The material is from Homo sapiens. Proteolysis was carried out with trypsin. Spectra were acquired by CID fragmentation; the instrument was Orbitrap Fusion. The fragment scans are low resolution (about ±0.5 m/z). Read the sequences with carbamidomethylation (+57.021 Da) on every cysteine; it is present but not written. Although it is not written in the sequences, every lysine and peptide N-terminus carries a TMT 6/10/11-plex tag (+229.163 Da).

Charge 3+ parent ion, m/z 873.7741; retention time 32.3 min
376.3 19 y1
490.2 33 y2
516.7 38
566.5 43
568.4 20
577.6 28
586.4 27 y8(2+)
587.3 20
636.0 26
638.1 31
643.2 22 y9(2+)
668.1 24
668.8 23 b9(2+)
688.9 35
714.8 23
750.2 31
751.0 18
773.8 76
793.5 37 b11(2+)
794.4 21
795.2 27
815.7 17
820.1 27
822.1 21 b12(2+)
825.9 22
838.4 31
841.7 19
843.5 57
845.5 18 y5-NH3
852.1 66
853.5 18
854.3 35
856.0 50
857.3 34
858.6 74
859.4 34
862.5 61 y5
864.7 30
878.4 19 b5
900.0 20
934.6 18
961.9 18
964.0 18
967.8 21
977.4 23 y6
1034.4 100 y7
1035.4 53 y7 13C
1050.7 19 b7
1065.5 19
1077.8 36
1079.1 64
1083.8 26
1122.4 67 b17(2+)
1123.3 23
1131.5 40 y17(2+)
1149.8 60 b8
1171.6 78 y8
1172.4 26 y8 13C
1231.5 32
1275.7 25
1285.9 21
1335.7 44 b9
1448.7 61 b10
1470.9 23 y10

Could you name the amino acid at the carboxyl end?
Residue: lysine (K).

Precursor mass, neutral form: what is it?
Multiplying (m/z − 1.00728) by 3 gives a neutral mass of 2618.300 Da.

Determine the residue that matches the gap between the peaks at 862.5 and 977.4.
gap=114.9; residue=aspartate (D); residue mass=115.0

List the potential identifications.
1. ENYLEATVWIHGDNEENK (0.99)